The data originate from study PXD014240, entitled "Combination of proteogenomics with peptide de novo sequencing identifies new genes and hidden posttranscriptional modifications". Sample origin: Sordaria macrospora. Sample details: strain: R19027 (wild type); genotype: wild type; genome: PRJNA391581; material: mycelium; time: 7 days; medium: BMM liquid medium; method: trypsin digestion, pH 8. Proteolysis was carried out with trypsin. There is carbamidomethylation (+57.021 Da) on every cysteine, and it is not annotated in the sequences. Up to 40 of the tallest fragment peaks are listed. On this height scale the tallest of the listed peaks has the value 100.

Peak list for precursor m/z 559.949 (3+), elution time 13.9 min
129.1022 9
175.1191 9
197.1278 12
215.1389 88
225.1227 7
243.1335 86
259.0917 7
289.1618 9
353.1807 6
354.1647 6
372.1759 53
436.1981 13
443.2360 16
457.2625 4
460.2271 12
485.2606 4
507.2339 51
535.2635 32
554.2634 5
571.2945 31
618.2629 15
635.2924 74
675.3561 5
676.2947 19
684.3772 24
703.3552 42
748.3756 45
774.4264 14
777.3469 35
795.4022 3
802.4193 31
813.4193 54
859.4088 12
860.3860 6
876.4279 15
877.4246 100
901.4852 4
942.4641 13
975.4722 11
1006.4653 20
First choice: YRTNPAVVTDTGNNR
Match confidence: 0.99
Lower-ranked matches: nothing close
PTMs: none | Elemental formula: C69H112N24O25 | Calculated mass: 1676.8230 Da | Intensity explained: 24% | Bond coverage: 8 of 14 | Organism: Sordaria macrospora | Precursor neutral mass: 1676.825 Da | Termini: one end was not made by the enzyme | Order not fixed by the main ion series: Y1-N4, P5-A6, D10-T11, G12-N13
Peak annotations: 175.1191: y1; 289.1618: y2; 460.2271: y4; 535.2635: b4; 554.2634: parent-NH3^3; 675.3561: a6; 676.2947: y6; 703.3552: b6; 774.4264: a7; 777.3469: y7; 802.4193: b7; 876.4279: y8; 901.4852: b8; 975.4722: y9